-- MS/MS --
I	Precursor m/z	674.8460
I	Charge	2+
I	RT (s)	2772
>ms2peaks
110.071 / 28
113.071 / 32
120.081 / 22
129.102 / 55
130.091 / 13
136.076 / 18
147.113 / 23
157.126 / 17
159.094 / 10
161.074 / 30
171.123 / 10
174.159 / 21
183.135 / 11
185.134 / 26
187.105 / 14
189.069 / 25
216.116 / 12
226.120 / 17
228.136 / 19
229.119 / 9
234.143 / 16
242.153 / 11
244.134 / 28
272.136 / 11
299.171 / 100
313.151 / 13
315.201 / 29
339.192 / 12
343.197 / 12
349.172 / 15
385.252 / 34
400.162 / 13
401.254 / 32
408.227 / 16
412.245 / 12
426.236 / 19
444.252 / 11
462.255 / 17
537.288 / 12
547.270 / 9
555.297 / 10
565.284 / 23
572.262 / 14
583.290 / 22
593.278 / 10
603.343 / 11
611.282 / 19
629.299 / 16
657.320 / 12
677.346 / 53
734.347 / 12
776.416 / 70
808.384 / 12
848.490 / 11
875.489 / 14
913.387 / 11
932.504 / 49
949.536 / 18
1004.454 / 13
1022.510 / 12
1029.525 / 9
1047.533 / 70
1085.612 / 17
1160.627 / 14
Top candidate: GMIDGVVSQLDSK
Est. probability: 0.90
Modifications: none; Calculated monoisotopic mass: 1347.6704 Da; Backbone bonds with an ion: 10 of 12; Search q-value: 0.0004; Measured neutral mass: 1347.677 Da; Residues whose order the peaks leave open: G1-M2, S8-Q9
Annotated peaks: 776.42 y(7), 1047.53 y(10), 129.10 y(1)-H2O, 677.35 y(6), 932.50 y(9), 161.07 a(2), 189.07 b(2), 147.11 y(1), 462.26 y(4), 234.14 y(2), 349.17 y(3), 875.49 y(8), 1160.63 y(11), 343.20 GVVS internal, 1029.53 y(10)-H2O
Probably co-isolated: DFHTAIDFGVVK, charge 2, m/z 674.85; its peaks: 400.16 b(3), 848.49 y(8), 949.54 y(9), 1004.45 b(9)

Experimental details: Peptides were generated by digestion with trypsin.